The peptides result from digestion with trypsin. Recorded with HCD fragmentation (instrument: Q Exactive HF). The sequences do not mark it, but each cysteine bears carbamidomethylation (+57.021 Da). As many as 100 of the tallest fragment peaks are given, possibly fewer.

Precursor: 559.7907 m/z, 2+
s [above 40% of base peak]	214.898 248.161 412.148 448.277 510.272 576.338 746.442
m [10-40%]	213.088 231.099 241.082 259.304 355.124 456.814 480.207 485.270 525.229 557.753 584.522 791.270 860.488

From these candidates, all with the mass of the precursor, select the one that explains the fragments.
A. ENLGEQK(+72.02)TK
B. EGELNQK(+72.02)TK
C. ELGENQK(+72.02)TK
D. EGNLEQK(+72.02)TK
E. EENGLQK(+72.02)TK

E, that is, EENGLQK(+72.02)TK.

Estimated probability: 90%
Annotated peaks:
mz,ion
231.10,a2
241.08,b2-H2O
248.16,y2
355.12,b3-H2O
412.15,b4-H2O
448.28,y3
525.23,b5-H2O
576.34,y4
746.44,y6
860.49,y7